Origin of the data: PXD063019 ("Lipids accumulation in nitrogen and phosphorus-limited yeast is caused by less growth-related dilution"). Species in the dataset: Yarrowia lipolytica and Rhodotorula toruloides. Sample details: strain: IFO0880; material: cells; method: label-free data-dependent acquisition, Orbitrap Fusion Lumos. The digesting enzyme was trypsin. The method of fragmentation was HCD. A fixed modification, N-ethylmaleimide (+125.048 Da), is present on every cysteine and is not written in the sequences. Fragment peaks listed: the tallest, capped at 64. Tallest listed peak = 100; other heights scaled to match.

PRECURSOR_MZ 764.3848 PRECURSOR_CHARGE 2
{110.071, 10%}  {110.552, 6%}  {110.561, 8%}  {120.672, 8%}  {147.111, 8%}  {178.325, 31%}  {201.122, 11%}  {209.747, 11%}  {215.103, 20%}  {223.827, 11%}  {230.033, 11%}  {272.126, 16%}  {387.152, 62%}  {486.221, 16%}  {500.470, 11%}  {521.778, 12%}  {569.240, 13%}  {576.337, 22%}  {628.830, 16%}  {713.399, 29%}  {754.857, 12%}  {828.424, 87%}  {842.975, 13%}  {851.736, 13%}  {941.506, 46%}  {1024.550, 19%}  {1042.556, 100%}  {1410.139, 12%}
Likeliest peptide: GDVDVTIDHATGSIK
Conf.: 99%
Chemical formula: C64H106N18O25; Calculated mass: 1526.7577 Da; Share of listed intensity explained: 73%; Backbone bonds with an ion: 8 of 14; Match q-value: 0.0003; Protein's organism: Rhodotorula toruloides
Marked peaks: 147.111 y1, 576.337 y6, 713.399 y7, 828.424 y8, 941.506 y9, 1042.556 y10, 521.778 y10^2+, 628.830 y12^2+, 272.126 b3, 387.152 b4, 486.221 b5, 1024.550 y10-H2O, 215.103 internal DV, 110.071 imm. H